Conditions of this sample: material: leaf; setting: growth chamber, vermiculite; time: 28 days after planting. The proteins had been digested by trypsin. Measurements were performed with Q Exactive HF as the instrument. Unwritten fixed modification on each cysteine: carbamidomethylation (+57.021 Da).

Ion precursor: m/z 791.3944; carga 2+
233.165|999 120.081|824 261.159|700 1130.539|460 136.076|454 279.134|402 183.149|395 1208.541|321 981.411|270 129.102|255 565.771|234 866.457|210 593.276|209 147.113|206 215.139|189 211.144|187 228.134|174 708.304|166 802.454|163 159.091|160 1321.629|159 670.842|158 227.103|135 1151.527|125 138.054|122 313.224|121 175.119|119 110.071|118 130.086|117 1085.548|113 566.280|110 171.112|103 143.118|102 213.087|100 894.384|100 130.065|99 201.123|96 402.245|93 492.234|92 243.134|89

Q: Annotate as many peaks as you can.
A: y1 +K 147.113, y4 +TED 492.234, y5 +T 593.276, y6 +D 708.304, y7 +W 894.384, y8 +S 981.411, y10 +GI 1151.527, y11 +G 1208.541, y12 +I 1321.629, b2 +LF 261.159, y1-H2O 129.102, y1-NH3 130.086, a2 233.165, internal IG-CO 143.118, internal IG 171.112, internal IS 201.123, internal IGG 228.134, immonium F 120.081, immonium W 159.091

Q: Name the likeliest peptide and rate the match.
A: LFIGGISWDTTEDK
Probability correct: 0.99
Other contenders: none

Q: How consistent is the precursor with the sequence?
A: Taking 791.3934 as the calculated m/z, the error equals +1.3 ppm.

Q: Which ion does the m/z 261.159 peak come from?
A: The annotation at m/z 261.159 is b2, which stands for the first 2 residues (LF), charge 1+.

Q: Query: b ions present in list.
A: b2.